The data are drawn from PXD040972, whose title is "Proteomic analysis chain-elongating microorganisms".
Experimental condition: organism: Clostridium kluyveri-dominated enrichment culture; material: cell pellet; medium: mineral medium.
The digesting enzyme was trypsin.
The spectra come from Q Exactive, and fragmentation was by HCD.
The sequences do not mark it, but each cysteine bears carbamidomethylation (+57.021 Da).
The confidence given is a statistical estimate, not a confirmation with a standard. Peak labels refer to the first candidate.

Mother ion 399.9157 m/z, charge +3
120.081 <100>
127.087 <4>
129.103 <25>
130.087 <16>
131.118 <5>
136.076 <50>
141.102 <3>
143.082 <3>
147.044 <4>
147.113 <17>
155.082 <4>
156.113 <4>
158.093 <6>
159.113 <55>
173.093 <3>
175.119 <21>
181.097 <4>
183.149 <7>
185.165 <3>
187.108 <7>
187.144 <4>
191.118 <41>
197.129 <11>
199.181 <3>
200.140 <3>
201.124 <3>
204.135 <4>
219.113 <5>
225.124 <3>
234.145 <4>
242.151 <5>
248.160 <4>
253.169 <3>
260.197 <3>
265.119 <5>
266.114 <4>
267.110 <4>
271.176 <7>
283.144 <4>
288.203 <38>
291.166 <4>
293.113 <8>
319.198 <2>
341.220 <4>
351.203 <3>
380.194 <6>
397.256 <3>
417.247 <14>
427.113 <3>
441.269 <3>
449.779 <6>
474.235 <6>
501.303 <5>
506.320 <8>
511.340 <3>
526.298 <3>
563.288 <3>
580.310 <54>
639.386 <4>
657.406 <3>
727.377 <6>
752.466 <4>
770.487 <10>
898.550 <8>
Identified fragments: 129.103 (y1-H2O) | 130.087 (y1-NH3) | 147.113 (y1) | 159.113 (a2) | 187.108 (b2) | 234.145 (y2) | 242.151 (y5-H2O^2) | 291.166 (y3) | 341.220 (internal VIQ) | 441.269 (y8-NH3^2) | 449.779 (y8^2) | 501.303 (y5) | 506.320 (y9^2) | 511.340 (internal IQLR) | 657.406 (y6) | 770.487 (y7) | 898.550 (y8)
Proposed peptide: SVIQLRPLGSK - confident
Formula: C53H96N16O15
Mass error: +1.0 ppm
Cleavages seen: 8 of 10
Precursor neutral mass: 1196.725 Da